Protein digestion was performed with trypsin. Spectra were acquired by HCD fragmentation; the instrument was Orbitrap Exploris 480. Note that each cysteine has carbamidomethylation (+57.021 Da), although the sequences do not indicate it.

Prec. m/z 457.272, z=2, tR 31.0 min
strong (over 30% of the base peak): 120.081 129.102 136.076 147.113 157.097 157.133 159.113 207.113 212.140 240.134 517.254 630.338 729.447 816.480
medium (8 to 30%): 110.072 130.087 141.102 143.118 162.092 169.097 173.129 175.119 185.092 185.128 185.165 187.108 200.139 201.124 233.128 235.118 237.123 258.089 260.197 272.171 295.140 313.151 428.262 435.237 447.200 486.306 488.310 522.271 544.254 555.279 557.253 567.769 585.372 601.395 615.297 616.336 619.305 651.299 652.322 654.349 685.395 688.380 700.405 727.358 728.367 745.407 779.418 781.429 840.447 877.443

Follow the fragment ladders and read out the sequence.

The precursor at m/z 457.272 with charge 2+ has a neutral mass of 912.529 Da.

y-ion series, C-terminus onward, starting at 19.018 (water plus a proton):
y1 147.113: +128.095 = K
y2 260.197: +113.084 = L/I
y4 488.310: +228.113 = a gap that could be D + L/I, or E + V, or M + P
y5 601.395: +113.085 = L/I
y6 729.447: +128.052 = Q
y7 816.480: +87.033 = S
Last y ion to MH+: 97.06 = P

b series, read from the N-terminus, beginning at a proton (1.007):
b2 185.092: +184.085 = a gap that could be P + S
b3 313.151: +128.059 = Q
b5 555.279: +242.128 = a gap that could be E + L/I, or K + N
b6 654.349: +99.070 = V
From the final b ion to the whole peptide (MH+ minus water): 241.18 = a gap that could be K + L/I

b 555.279 plus y 488.310 differs from the neutral mass plus two protons by 129.05 = E

We match the spectrum to PSQLEVLK, calculated mass 912.528 Da. The steps do not tell L from I, so the letters chosen there are not shown by the ladders.

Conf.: high
Fragment matches: 129.102 [y1-H2O] | 130.087 [y1-NH3] | 147.113 [y1] | 157.097 [a2] | 185.092 [b2] | 260.197 [y2] | 295.140 [b3-H2O] | 313.151 [b3] | 488.310 [y4] | 555.279 [b5] | 601.395 [y5] | 654.349 [b6] | 729.447 [y6] | 816.480 [y7]